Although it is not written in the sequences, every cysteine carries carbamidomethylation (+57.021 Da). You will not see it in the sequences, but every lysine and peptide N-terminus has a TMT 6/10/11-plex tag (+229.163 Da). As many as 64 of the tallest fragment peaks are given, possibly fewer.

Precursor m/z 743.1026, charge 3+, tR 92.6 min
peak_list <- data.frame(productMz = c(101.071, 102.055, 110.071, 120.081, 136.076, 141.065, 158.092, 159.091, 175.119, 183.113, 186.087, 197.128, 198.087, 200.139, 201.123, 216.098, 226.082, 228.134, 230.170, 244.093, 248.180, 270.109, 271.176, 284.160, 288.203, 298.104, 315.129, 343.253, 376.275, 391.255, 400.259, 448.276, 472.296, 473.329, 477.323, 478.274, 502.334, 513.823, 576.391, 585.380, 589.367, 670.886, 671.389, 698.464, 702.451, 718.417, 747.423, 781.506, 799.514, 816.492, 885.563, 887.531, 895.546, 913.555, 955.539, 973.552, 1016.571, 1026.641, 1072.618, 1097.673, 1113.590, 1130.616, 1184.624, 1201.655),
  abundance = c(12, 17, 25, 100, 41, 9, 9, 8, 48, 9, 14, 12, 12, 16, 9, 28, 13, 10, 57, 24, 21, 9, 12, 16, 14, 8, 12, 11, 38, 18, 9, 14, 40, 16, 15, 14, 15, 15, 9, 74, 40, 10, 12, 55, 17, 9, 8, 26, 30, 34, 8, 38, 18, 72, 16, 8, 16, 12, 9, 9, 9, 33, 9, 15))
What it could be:
1. LEILTNLANEANISTILR (firm, 99%)
Molecular formula: C95[13C]4H172N25[15N]O31; Calculated monoisotopic mass: 2226.2786 Da; Explained intensity: 65%; Bond coverage: 16 of 17; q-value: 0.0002; Protein match: AP-3 complex subunit beta (AP3B1, I3KEB5); Residues: 405-422; Taxon: Oreochromis niloticus
Ion assignments:
175.119,y1+
288.203,y2+
502.334,y4+
589.367,y5+
702.451,y6+
816.492,y7+
887.531,y8+
1016.571,y9+
1130.616,y10+
1201.655,y11+
343.253,b1+
472.296,b2+
585.380,b3+
698.464,b4+
799.514,b5+
913.555,b6+
1026.641,b7+
1097.673,b8+
158.092,y1-NH3+
271.176,y2-NH3+
1113.590,y10-NH3+
1184.624,y11-NH3+
781.506,b5-H2O+
895.546,b6-H2O+
885.563,a6+
183.113,internal IS-H2O
186.087,internal AN
198.087,internal TN-H2O
200.139,internal NL-CO
201.123,internal IS
216.098,internal TN
226.082,internal NE-H2O
228.134,internal NL
244.093,internal NE
315.129,internal ANE
102.055,Imm-E
230.170,intact tag

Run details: Species of origin: Oreochromis niloticus niloticus. Sample details: fraction: 10. Proteins were proteolysed with trypsin. Recorded with HCD fragmentation (instrument: Q Exactive).